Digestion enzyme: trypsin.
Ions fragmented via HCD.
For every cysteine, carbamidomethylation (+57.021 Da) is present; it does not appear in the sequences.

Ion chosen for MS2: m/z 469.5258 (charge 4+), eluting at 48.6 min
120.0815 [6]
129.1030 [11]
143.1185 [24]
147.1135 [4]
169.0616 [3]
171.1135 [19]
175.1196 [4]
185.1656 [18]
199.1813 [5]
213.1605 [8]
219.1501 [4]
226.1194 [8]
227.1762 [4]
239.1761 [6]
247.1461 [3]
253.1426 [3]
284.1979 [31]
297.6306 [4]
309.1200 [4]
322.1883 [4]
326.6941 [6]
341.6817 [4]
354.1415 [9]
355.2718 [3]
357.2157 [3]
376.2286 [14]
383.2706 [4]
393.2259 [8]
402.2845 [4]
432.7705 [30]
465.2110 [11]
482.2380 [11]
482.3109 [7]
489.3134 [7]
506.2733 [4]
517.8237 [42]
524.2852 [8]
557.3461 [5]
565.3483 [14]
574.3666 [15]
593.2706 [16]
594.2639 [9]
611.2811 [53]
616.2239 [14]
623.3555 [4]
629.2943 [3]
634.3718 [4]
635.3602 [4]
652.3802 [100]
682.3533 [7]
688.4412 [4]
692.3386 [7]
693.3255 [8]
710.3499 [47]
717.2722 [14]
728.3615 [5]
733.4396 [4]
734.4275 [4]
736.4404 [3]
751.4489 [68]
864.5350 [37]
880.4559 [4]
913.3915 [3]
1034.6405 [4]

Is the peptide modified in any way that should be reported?
No reportable modification.

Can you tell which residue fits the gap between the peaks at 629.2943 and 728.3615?
Spacing 99.0672 -> valine (V), residue mass 99.0684.

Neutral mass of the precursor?
(m/z − 1.00728) × 4 = 1874.074 Da.

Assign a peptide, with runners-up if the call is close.
EGANKEVLGILVSYRVK (99%)

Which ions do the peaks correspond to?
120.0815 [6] [unknown]
129.1030 [11] [y(1)-H2O]
143.1185 [24] [LG-CO internal]
147.1135 [4] [y(1)]
169.0616 [3] [b(2)-H2O]
171.1135 [19] [LG internal]
175.1196 [4] [unknown]
185.1656 [18] [VL-CO internal]
199.1813 [5] [IL-CO internal]
213.1605 [8] [VL internal]
219.1501 [4] [unknown]
226.1194 [8] [unknown]
227.1762 [4] [IL internal]
239.1761 [6] [unknown]
247.1461 [3] [unknown]
253.1426 [3] [unknown]
284.1979 [31] [LGI internal]
297.6306 [4] [unknown]
309.1200 [4] [unknown]
322.1883 [4] [unknown]
326.6941 [6] [y(5)++]
341.6817 [4] [unknown]
354.1415 [9] [b(4)-H2O]
355.2718 [3] [unknown]
357.2157 [3] [KEV internal]
376.2286 [14] [y(6)++]
383.2706 [4] [unknown]
393.2259 [8] [unknown]
402.2845 [4] [y(3)]
432.7705 [30] [y(7)++]
465.2110 [11] [unknown]
482.2380 [11] [b(5)-H2O]
482.3109 [7] [unknown]
489.3134 [7] [y(8)++]
506.2733 [4] [VSYR internal]
517.8237 [42] [y(9)++]
524.2852 [8] [unknown]
557.3461 [5] [unknown]
565.3483 [14] [y(4)]
574.3666 [15] [y(10)++]
593.2706 [16] [unknown]
594.2639 [9] [unknown]
611.2811 [53] [b(6)-H2O]
616.2239 [14] [unknown]
623.3555 [4] [unknown]
629.2943 [3] [b(6)]
634.3718 [4] [y(5)-H2O]
635.3602 [4] [y(5)-NH3]
652.3802 [100] [y(5)]
682.3533 [7] [unknown]
688.4412 [4] [unknown]
692.3386 [7] [unknown]
693.3255 [8] [unknown]
710.3499 [47] [b(7)-H2O]
717.2722 [14] [unknown]
728.3615 [5] [b(7)]
733.4396 [4] [y(6)-H2O]
734.4275 [4] [y(6)-NH3]
736.4404 [3] [unknown]
751.4489 [68] [y(6)]
864.5350 [37] [y(7)]
880.4559 [4] [b(9)-H2O]
913.3915 [3] [unknown]
1034.6405 [4] [y(9)]

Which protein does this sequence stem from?
Beta-arrestin-2 (ARRB2, P32121), residues 309 to 325.